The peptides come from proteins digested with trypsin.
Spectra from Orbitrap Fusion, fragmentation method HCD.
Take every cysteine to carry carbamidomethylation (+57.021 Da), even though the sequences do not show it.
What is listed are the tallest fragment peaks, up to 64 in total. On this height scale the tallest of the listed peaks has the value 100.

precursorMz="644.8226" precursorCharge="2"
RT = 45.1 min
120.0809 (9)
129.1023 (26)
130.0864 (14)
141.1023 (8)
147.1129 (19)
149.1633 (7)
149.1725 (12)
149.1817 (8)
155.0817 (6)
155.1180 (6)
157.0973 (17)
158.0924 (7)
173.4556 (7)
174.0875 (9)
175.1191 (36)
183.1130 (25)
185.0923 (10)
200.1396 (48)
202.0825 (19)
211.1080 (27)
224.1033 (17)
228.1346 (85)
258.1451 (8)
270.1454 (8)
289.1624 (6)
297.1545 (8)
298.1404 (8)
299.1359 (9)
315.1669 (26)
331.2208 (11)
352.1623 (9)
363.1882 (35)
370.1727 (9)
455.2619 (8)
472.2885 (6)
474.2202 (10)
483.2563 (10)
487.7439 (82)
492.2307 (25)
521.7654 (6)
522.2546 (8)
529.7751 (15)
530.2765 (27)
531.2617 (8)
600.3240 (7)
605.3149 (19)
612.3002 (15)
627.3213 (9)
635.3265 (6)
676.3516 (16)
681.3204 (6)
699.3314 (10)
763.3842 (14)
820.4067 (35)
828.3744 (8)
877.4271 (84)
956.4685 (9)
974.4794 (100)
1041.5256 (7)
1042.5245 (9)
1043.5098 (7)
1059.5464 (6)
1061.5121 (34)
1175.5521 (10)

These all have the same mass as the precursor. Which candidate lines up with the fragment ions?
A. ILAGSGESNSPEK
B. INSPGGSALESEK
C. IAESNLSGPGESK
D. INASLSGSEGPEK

B, which is INSPGGSALESEK.

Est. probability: 0.99
Matched peaks: 129.1023: y1-18 | 130.0864: y1-17 | 147.1129: y1 | 155.0817: internal PG | 157.0973: internal SP-28 | 174.0875: internal NS-28 | 185.0923: internal SP | 200.1396: a2 | 202.0825: internal NS | 211.1080: b2-17 | 228.1346: b2 | 258.1451: y2-18 | 297.1545: b3-18 | 298.1404: b3-17 | 299.1359: internal NSP | 315.1669: b3 | 363.1882: y3 | 370.1727: internal PGGSA | 474.2202: y4-18 | 483.2563: internal PGGSAL | 487.7439: y10(2+) | 492.2307: y4 | 522.2546: y11-18(2+) | 531.2617: y11(2+) | 605.3149: y5 | 676.3516: y6 | 763.3842: y7 | 820.4067: y8 | 877.4271: y9 | 956.4685: y10-18 | 974.4794: y10 | 1043.5098: y11-18 | 1061.5121: y11 | 1175.5521: y12